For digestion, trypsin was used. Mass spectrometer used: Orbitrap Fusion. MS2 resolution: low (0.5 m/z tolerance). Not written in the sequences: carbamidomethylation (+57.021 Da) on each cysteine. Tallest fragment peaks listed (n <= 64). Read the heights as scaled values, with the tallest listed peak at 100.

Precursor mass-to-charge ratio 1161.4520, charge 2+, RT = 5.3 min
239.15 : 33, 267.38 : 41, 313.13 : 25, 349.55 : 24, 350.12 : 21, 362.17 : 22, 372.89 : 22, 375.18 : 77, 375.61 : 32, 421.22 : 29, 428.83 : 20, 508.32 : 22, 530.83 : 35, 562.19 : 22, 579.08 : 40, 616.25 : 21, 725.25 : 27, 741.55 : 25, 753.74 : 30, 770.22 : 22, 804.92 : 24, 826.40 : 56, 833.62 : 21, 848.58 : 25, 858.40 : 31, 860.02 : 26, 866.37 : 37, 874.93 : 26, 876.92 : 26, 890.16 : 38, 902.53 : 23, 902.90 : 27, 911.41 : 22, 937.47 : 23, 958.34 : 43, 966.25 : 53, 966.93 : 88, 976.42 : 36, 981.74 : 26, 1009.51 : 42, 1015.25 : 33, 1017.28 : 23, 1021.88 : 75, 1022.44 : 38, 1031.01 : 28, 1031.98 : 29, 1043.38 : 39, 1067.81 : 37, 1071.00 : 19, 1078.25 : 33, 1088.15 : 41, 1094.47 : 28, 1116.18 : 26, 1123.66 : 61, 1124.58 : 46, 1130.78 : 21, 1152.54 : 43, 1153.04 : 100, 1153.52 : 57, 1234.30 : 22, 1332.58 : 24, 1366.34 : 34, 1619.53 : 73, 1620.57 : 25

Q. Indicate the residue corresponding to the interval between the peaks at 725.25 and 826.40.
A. Taking the difference yields 101.15, in agreement with threonine (T), residue mass 101.05.

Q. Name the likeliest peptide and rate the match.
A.
1. FNEPSKCECQSETGCSNCK (99%)

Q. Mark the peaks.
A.
m/z 421.22: y3+
m/z 508.32: y4+
m/z 725.25: y6+
m/z 826.40: y7+
m/z 1619.53: y13+
m/z 1031.01: y17++
m/z 1088.15: y18++
m/z 937.47: y8-H2O+
m/z 1620.57: y13+ iso1

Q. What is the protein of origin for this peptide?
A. DNA-directed RNA polymerase subunit Rpo3 (rpo3, A9A5C5), residues 84 to 102.

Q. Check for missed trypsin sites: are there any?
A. 1, C-terminal to K6.